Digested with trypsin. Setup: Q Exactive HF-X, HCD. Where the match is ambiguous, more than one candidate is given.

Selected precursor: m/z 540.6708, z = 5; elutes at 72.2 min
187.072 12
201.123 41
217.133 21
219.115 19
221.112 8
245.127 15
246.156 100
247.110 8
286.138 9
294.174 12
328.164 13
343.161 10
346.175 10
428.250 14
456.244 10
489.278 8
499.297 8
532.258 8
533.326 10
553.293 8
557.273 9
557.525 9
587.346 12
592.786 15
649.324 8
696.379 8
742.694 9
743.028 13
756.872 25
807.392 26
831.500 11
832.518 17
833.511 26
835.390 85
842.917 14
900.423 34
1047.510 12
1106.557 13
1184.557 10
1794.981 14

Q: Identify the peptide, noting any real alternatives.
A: GLDGIPFTVDATSQIHCIEDFHRK
Conf.: 99%
Could also be: none in contention

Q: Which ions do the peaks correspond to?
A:
- 286.138: b3+
- 294.174: y4++
- 328.164: int(PFT-H2O)
- 343.161: b4+
- 346.175: int(PFT)
- 428.250: a5+
- 456.244: b5+
- 553.293: b6+
- 587.346: y4+
- 592.786: y9++
- 649.324: y10++
- 756.872: y12++
- 807.392: y13++
- 842.917: y14++
- 900.423: y15++
- 1047.510: y8+
- 1184.557: y9+

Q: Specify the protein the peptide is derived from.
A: Thyroid receptor-interacting protein 6 (TRIP6, Q15654), residues 371 to 394.

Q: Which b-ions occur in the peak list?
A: b3, b4, b5 and b6.

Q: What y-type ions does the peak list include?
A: y4, y8, y9, y10, y12, y13, y14 and y15.